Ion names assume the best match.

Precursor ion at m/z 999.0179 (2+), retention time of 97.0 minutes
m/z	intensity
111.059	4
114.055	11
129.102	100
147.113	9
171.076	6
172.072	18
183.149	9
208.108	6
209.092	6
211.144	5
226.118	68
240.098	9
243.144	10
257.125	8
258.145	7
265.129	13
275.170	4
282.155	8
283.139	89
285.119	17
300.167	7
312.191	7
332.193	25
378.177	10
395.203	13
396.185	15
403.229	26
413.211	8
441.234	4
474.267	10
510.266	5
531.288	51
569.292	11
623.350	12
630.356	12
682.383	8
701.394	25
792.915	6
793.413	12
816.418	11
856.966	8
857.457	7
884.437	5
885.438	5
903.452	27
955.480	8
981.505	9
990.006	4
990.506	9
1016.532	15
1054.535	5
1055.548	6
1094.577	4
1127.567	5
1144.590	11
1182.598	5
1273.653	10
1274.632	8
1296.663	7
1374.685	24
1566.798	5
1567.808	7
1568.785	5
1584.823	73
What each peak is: 147.11 -> y1, 275.17 -> y2, 332.19 -> y3, 403.23 -> y4, 474.27 -> y5, 531.29 -> y6, 630.36 -> y7, 701.39 -> y8, 816.42 -> y9, 903.45 -> y10, 1016.53 -> y11, 1144.59 -> y12, 1374.69 -> y14, 1584.82 -> y16, 792.92 -> y16^2, 856.97 -> y17^2, 114.06 -> b1, 171.08 -> b2, 285.12 -> b3, 413.21 -> b4, 510.27 -> b5, 623.35 -> b6, 981.51 -> b9, 1094.58 -> b10, 129.10 -> y1-18, 258.15 -> y2-17, 885.44 -> y10-18, 1127.57 -> y12-17, 1566.80 -> y16-18, 1567.81 -> y16-17, 395.20 -> b4-18, 396.19 -> b4-17, 257.13 -> a3, 990.01 -> parent-18^2, 990.51 -> parent-17^2, 172.07 -> internal GN, 183.15 -> internal PI-28, 211.14 -> internal PI, 243.14 -> internal NK, 300.17 -> internal GNK, 312.19 -> internal PIT, 441.23 -> internal PITE, 569.29 -> internal PITEQ
Leading candidate: [Acetyl]-AGNKPITEQISDAVGAAGQK
Confidence: confident
Competing matches: none close
Calculated mass: 1996.0225 Da; Precursor mass error: -0.6 ppm; Explained intensity: 69%; Backbone bonds with an ion: 18 of 19; Stretches of unproven order: T7-E8

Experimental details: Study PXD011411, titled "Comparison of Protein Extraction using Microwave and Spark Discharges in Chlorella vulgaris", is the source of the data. Species sampled: Chlorella vulgaris. The sample: material: whole cells; treatment: spark discharge; extract: pellet; time: directly processed. The enzyme used for digestion was trypsin. Acquired on Q Exactive with HCD.